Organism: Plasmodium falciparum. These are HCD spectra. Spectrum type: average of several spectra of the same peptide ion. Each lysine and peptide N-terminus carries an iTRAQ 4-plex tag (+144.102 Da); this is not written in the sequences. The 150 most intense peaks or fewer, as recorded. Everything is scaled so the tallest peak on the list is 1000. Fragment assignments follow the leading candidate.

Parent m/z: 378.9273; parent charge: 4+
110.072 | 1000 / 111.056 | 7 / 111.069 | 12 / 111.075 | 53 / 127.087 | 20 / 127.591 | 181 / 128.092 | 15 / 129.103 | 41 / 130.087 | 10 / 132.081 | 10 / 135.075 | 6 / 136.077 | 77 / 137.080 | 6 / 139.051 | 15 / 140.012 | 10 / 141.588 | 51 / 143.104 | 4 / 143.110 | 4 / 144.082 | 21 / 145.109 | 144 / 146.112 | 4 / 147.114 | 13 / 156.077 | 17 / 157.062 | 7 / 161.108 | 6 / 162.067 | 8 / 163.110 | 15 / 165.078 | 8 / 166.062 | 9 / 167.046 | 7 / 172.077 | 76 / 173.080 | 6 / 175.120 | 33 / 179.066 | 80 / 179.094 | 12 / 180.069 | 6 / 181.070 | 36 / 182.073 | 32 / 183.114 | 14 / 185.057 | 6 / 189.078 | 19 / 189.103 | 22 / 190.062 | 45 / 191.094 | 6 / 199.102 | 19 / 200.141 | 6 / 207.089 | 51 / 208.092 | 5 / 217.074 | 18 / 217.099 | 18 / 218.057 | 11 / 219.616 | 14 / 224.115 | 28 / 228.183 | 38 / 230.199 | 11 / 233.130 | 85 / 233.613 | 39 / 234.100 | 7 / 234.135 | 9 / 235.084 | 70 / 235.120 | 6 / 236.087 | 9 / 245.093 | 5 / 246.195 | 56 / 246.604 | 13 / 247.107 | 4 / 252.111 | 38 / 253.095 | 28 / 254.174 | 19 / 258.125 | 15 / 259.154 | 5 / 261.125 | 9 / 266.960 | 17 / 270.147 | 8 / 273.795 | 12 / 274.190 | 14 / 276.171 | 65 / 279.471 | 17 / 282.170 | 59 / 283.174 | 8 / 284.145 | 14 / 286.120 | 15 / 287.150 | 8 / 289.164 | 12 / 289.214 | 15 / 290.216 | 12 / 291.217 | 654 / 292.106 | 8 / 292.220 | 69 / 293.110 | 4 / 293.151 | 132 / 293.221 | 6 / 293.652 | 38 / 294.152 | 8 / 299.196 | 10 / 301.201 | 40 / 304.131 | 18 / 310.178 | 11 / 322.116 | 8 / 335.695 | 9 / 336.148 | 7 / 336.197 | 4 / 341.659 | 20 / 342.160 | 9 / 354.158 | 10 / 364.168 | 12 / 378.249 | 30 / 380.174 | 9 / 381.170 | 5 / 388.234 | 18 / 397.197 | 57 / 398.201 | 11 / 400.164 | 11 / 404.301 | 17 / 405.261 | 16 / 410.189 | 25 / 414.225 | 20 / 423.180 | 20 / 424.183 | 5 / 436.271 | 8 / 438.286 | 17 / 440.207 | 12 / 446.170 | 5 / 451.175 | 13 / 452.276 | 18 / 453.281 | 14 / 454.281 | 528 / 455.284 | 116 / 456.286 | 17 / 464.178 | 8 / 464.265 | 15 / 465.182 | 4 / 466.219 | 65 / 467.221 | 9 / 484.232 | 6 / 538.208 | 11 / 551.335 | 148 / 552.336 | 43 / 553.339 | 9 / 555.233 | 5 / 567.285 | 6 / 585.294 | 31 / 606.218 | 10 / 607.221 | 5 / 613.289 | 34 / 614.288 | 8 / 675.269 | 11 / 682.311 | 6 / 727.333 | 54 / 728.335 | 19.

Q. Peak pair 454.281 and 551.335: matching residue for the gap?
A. A difference of 97.054 is observed; it matches proline (P), residue mass 97.053.

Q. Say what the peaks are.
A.
110.07,imm. H
291.22,y1
454.28,y2
551.34,y3
145.11,tag ion
455.28,y2 iso1
233.13,int(PY-CO)
136.08,imm. Y
292.22,y1 iso1
276.17,y3^2+
466.22,b3-H3PO4
282.17,b1
397.20,b2
727.33,b5-H3PO4
111.08,imm. H iso1
141.59,b1^2+
552.34,y3 iso1
233.61,b3-H3PO4^2+
252.11,int(NH)
613.29,b4-H3PO4
224.12,int(NH-CO)
199.10,b2^2+
728.34,b5-H3PO4 iso1
254.17,a1
456.29,y2 iso2
274.19,y1-NH3
364.17,b5-H3PO4^2+
398.20,b2 iso1
467.22,b3-H3PO4 iso1
553.34,y3 iso2
261.13,int(PY)
234.14,int(PY-CO) iso1
436.27,y2-H2O
614.29,b4-H3PO4 iso1
283.17,b1 iso1
235.12,int(HP)
293.22,y1 iso2
137.08,imm. Y iso1
567.29,y8-H3PO4^2+
146.11,tag ion iso1

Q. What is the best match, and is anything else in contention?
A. HDS(+79.97)FNHPYK (0.99)

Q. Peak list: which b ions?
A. b1 and b2.

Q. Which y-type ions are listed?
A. y1, y2 and y3.

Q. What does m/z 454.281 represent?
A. m/z 454.281 corresponds to y2, i.e. the last 2 residues (YK), charge 1+.